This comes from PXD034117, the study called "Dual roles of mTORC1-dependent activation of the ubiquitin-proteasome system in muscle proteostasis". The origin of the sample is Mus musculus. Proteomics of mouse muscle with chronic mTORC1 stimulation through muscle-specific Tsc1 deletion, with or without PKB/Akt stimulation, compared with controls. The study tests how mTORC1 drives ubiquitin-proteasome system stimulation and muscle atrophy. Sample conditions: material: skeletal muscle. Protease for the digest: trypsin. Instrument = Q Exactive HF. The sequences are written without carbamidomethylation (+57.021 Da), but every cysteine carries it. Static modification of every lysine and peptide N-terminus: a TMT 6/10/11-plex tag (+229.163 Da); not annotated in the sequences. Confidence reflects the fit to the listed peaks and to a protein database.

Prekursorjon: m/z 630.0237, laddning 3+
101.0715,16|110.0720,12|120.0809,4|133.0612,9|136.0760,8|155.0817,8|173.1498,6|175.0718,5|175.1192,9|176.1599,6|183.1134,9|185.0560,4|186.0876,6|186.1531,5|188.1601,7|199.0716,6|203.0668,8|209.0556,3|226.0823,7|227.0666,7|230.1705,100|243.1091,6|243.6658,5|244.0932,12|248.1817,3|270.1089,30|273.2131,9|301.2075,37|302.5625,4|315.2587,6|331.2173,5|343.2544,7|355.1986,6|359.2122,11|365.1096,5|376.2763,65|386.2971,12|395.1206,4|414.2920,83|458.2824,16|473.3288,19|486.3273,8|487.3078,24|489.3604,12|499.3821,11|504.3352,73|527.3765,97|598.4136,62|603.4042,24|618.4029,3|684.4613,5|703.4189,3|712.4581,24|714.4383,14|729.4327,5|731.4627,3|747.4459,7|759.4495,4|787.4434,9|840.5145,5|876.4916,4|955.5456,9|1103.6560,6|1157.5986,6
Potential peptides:
1. ALLANQDSDQVQK (confidence 0.99)
Calculated monoisotopic mass: 1887.0467 Da
Precursor error: +1.3 ppm
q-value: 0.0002
Protein match: Serine--tRNA ligase, mitochondrial (Sars2, Q9JJL8)
Location: 119-131
Precursor neutral mass: 1887.049 Da
Peak annotations: 101.0715 is immonium Q | 175.0718 is DS-CO internal | 185.0560 is DS-H2O internal | 186.0876 is AN internal | 203.0668 is DS internal | 230.1705 is whole tag | 243.1091 is NQ internal | 244.0932 is QD internal | 273.2131 is a_1 | 301.2075 is b_1 | 376.2763 is y_1 | 386.2971 is a_2 | 414.2920 is b_2 | 486.3273 is y_2-H2O | 487.3078 is y_2-NH3 | 499.3821 is a_3 | 504.3352 is y_2 | 527.3765 is b_3 | 598.4136 is b_4 | 603.4042 is y_3 | 684.4613 is a_5 | 712.4581 is b_5 | 714.4383 is y_4-NH3 | 731.4627 is y_4 | 840.5145 is b_6 | 955.5456 is b_7 | 1157.5986 is b_9